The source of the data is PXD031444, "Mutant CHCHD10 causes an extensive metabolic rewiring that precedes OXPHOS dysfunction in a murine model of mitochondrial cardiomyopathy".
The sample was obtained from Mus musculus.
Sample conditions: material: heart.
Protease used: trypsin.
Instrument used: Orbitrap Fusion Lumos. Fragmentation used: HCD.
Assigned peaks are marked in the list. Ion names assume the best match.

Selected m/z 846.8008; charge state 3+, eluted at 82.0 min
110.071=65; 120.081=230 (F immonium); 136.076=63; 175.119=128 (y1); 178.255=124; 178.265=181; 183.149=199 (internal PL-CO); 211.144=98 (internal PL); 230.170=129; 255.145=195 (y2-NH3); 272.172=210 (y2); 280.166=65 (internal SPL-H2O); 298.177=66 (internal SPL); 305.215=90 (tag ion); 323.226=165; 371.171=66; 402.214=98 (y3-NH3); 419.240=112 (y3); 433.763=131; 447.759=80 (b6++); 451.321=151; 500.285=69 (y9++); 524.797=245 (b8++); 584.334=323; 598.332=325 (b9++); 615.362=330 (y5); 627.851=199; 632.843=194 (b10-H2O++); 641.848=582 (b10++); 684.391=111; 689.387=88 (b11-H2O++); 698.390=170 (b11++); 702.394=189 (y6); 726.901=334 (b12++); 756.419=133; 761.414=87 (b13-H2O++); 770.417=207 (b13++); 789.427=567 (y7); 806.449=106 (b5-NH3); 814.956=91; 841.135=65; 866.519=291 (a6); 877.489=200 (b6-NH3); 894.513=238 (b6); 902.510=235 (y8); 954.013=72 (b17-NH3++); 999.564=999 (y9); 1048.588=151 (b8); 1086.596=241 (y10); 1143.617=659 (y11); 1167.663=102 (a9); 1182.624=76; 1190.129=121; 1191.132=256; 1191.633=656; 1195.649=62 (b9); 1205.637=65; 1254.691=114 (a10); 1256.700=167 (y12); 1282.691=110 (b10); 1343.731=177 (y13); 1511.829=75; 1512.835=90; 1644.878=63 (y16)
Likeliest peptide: (tmtpro)-RTFGGAPGFSLGSPLSSPVFPR
Estimated probability: 0.99
Other candidates: nothing close
Monoisotopic mass: 2537.3715 Da
Error: +3.6 ppm
Share of listed intensity explained: 73%
Bonds covered: 14 of 21
From protein: Desmin (Des, P31001)
Location: 16-37
Taxon: Mus musculus
Order not fixed by the main ion series: R1-A6, P7-G8, P18-V19